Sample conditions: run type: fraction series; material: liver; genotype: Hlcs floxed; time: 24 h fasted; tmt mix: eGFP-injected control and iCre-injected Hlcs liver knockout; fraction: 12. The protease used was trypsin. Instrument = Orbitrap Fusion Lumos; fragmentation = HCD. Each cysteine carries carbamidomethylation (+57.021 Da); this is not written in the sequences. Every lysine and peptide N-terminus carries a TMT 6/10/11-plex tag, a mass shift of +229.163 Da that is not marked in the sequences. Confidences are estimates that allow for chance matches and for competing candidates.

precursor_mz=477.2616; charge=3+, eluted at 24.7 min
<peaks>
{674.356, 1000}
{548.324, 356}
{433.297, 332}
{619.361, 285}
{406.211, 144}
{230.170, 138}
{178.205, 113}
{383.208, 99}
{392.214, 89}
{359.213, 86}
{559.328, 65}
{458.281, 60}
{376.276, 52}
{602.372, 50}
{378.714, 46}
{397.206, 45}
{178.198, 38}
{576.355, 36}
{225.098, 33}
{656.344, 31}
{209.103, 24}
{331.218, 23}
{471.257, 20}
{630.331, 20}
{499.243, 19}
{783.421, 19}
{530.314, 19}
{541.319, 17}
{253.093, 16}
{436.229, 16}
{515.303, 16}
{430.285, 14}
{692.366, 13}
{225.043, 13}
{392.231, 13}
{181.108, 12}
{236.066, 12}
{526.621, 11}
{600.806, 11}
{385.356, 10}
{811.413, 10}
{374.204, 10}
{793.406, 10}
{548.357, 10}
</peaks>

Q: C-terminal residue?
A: Lysine, written K.

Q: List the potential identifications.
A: EVTDHADGK, probability 99%

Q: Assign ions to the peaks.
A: {"376.276": "y1", "433.297": "y2", "548.324": "y3", "619.361": "y4", "378.714": "y5^2", "436.229": "y6^2", "359.213": "b1", "458.281": "b2", "559.328": "b3", "674.356": "b4", "811.413": "b5", "406.211": "b5^2", "499.243": "b7^2", "530.314": "y3-H2O", "541.319": "b3-H2O", "656.344": "b4-H2O", "793.406": "b5-H2O", "397.206": "b5-H2O^2", "331.218": "a1", "430.285": "a2", "783.421": "a5", "471.257": "precursor-H2O^3", "181.108": "int HA-CO", "209.103": "int HA", "225.098": "int DH-CO", "253.093": "int DH", "230.170": "intact tag"}

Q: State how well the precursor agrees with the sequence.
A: Calculated m/z: 477.2611; error: +1.1 ppm.

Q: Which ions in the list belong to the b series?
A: b1, b2, b3, b4, b5 and b7.

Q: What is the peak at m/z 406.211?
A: The ion observed at m/z 406.211 is b5^2. It represents the first 5 residues (EVTDH), charge 2+.

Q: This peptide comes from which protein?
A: Glycogen [starch] synthase, liver (Gys2, Q8VCB3), residues 165 to 173.